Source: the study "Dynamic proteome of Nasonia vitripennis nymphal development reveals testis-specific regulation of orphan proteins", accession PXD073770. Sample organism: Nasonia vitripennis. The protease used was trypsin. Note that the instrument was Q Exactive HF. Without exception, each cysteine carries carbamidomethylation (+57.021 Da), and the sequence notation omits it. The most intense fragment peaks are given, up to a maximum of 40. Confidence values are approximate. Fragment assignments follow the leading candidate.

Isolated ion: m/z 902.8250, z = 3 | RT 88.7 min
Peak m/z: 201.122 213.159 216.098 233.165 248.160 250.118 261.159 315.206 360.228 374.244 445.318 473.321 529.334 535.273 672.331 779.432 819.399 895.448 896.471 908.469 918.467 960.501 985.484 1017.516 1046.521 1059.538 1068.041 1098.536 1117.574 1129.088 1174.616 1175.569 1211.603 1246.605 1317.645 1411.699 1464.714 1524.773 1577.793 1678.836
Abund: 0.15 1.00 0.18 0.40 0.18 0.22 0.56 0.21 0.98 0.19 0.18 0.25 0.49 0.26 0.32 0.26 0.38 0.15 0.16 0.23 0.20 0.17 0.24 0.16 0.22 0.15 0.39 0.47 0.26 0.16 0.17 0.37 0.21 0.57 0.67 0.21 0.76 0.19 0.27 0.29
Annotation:
mz,ion
201.122,y2-NH3+
213.159,b2+
216.098,TN internal
233.165,LF-CO internal
261.159,LF internal
360.228,b3+
374.244,LFL internal
535.273,y5+
672.331,y6+
819.399,y7+
895.448,y16-NH3++
918.467,y8+
960.501,y17++
1017.516,y18++
1046.521,y9+
1068.041,y19++
1117.574,y20++
1175.569,y10+
1246.605,y11+
1317.645,y12+
1464.714,y13+
1577.793,y14+
1678.836,y15+
Putative peptide: VLFLVTNLQTLFAAEQVFHTESAK (confident)
Mods: none | Bonds covered: 17 of 23 | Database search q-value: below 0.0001 | Precursor neutral mass: 2705.453 Da | Residues whose order the peaks leave open: V1-L2, L8-Q9, T20-K24